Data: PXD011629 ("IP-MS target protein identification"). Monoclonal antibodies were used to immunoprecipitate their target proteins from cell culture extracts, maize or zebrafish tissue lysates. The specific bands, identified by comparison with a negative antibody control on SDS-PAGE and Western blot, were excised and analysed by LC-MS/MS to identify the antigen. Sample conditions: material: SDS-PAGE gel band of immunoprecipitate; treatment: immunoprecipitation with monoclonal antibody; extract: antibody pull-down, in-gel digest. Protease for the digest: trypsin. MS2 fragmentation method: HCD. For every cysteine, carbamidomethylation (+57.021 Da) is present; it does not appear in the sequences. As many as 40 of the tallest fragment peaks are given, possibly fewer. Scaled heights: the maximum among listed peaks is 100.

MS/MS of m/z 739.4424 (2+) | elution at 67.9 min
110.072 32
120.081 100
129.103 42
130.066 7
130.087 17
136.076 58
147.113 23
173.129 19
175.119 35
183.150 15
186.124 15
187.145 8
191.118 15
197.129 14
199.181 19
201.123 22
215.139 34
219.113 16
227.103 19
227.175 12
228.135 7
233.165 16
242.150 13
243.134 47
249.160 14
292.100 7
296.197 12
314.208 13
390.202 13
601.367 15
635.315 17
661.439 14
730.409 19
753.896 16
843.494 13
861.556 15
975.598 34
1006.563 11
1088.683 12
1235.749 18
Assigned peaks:
y_1: 175.119
y_5: 661.439
y_7: 861.556
y_8: 975.598
y_9: 1088.683
y_10: 1235.749
b_2: 243.134
b_3: 390.202
a_2: 215.139
int(SII-H2O): 296.197
int(SII): 314.208
imm. F: 120.081
Candidate sequences:
  LEFINSIILFLR | near certain, 99%
PTMs: none | Formula: C72H116N16O17 | Calculated monoisotopic mass: 1476.8704 Da | Precursor mass error: -0.1 ppm | Organism: Homo sapiens | Observed mass: 1476.870 Da | Order not shown by the fragments: L1-E2, S6-I7, I8-L11